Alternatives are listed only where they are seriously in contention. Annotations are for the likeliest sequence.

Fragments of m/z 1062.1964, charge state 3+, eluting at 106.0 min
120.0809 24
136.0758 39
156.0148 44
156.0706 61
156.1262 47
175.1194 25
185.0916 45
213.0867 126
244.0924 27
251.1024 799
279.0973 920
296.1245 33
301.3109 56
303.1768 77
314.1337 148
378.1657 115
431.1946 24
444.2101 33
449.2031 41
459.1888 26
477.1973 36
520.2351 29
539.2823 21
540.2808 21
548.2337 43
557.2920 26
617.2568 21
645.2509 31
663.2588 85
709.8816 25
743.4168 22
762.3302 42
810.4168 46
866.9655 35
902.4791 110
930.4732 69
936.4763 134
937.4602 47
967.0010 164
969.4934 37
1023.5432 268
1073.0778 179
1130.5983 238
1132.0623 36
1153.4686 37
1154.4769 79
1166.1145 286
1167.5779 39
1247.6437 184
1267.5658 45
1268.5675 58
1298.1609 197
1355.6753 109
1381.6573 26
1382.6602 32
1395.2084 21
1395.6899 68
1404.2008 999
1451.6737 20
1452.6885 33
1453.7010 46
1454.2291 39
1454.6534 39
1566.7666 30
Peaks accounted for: {"175.1194": "y1+", "303.1768": "y2+", "709.8816": "y11++", "810.4168": "y13++", "866.9655": "y14++", "902.4791": "y15++", "967.0010": "y16++", "1023.5432": "y17++", "1073.0778": "y18++", "1130.5983": "y19++", "1166.1145": "y20++", "1247.6437": "y21++", "1298.1609": "y22++", "1355.6753": "y23++", "1404.2008": "y24++", "936.4763": "y24+++", "969.4934": "y25+++", "279.0973": "b2+", "378.1657": "b3+", "1395.2084": "y24-H2O++", "1395.6899": "y24-NH3++", "251.1024": "a2+", "185.0916": "internal PD-CO", "213.0867": "internal PD", "296.1245": "internal PDT-H2O", "314.1337": "internal PDT", "449.2031": "internal YADV", "477.1973": "internal PDTY", "548.2337": "internal PDTYA", "663.2588": "internal PDTYAD", "743.4168": "internal PIRYVN", "136.0758": "immonium Y"}
Top candidate: DYVPDTYADVIEALSNPIRYVNLMEQR
Certainty: 99%
Competing matches: none close
PTMs: none; Mass error: +4.0 ppm; Intensity explained: 82%; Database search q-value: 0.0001; Observed mass: 3183.567 Da; Order not fixed by the main ion series: D1-Y2, S15-N16, P17-E25

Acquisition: Source species: Mus musculus. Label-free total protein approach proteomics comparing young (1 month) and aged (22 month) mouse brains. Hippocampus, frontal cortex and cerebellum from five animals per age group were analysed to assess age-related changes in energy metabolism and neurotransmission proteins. Sample details: strain: C57BL/10J; extract: SDS lysate, MED FASP LysC and trypsin digest. Enzymatic digestion was performed using trypsin. Spectra were acquired by HCD fragmentation; the instrument was Q Exactive HF.